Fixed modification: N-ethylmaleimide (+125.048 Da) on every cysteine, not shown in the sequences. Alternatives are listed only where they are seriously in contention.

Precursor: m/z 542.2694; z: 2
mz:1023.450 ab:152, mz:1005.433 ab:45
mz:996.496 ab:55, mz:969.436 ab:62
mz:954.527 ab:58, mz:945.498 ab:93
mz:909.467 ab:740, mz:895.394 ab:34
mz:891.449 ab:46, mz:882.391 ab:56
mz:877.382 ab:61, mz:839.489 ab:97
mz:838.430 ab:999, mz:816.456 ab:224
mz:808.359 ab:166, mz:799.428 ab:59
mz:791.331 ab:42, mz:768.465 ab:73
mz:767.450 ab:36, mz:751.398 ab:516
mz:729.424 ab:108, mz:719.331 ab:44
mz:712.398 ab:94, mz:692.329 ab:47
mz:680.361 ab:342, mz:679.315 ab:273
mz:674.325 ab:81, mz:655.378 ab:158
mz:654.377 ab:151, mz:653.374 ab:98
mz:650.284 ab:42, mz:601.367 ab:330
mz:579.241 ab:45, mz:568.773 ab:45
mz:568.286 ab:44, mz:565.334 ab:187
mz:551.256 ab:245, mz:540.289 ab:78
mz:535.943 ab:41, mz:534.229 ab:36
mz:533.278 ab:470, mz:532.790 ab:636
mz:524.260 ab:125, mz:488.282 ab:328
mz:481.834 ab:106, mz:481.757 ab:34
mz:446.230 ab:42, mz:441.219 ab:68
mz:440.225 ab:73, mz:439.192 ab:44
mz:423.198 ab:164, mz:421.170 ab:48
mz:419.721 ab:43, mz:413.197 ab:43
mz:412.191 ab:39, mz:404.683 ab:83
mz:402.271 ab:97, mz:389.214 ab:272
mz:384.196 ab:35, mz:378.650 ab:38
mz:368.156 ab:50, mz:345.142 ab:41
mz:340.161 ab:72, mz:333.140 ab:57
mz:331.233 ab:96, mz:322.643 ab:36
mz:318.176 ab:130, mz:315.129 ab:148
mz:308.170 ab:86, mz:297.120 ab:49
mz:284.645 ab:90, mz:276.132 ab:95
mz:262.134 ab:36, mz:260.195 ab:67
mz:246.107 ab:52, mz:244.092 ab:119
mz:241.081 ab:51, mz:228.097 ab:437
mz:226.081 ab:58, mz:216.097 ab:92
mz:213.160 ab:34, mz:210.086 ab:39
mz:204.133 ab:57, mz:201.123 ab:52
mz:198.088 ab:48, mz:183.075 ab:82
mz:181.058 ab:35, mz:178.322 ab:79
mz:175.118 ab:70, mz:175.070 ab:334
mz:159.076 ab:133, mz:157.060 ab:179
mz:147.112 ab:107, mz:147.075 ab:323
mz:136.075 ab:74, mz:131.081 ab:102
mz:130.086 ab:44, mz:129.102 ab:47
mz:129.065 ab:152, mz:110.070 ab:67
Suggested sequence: SSASADYAALK (confidence 0.99)
Modifications: none
Chemical formula: C46H74N12O18
Calculated mass: 1082.5244 Da
Intensity explained: 40%
Backbone bonds with an ion: 10 of 10
Precursor neutral mass: 1082.524 Da
Cleavage: one end was not made by the enzyme
Assignments: [(129.102, "y1-18"), (130.086, "y1-17"), (136.075, "imm. Y"), (147.075, "a2"), (147.112, "y1"), (157.060, "b2-18"), (175.070, "b2"), (228.097, "b3-18"), (246.107, "b3"), (260.195, "y2"), (315.129, "b4-18"), (331.233, "y3"), (333.140, "b4"), (345.142, "int ASAD"), (402.271, "y4"), (419.721, "y8^2"), (421.170, "int ADYA"), (446.230, "y9-18^2"), (565.334, "y5"), (680.361, "y6"), (751.398, "y7"), (838.430, "y8"), (891.449, "y9-18"), (909.467, "y9"), (996.496, "y10")]

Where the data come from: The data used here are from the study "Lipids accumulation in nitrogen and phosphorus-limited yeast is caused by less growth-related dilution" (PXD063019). Species listed for the study: Yarrowia lipolytica and Rhodotorula toruloides. Recorded for this sample: strain: IFO0880; material: cells; method: label-free data-dependent acquisition, Orbitrap Fusion Lumos. Proteins were proteolysed with trypsin. Frag. method: HCD.